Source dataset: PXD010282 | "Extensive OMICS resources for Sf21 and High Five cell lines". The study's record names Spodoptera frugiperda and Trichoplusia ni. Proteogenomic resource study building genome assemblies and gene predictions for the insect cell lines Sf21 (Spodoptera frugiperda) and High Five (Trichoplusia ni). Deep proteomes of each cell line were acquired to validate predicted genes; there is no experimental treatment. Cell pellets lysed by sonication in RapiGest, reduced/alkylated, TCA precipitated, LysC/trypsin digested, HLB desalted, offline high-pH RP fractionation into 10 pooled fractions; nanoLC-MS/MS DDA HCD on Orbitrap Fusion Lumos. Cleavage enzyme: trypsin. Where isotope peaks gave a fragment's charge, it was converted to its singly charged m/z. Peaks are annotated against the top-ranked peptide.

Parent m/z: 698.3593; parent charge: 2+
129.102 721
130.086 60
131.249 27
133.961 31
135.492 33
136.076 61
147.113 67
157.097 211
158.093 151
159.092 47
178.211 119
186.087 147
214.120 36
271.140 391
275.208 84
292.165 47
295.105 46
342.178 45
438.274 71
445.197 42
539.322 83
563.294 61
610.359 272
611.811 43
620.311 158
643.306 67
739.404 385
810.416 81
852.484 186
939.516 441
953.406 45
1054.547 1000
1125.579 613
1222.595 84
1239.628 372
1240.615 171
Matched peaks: 129.102 = a2, 130.086 = y1-NH3, 136.076 = imm. Y, 147.113 = y1, 157.097 = b2, 158.093 = int. NA-CO, 186.087 = int. NA, 214.120 = int. VN, 271.140 = b3, 275.208 = y2, 292.165 = int. YK, 342.178 = b4, 438.274 = y3, 445.197 = int. DSIE, 539.322 = y4, 563.294 = y10^2+, 610.359 = y5, 611.811 = y11-NH3^2+, 620.311 = y11^2+, 739.404 = y6, 852.484 = y7, 939.516 = y8, 1054.547 = y9, 1125.579 = y10, 1222.595 = y11-NH3, 1239.628 = y11
Peptide: GVNADSIEATYKK
Probability: 99%
Mods: none
Elemental formula: C60H98N16O22
Precursor error: -0.1 ppm
Intensity explained: 90%
Bonds covered: 11 of 12
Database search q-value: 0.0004
Protein match: Large ribosomal subunit protein uL18 (LOC113492511, A0A7E5VBX4)
Protein positions: 230-242
Neutral mass: 1394.704 Da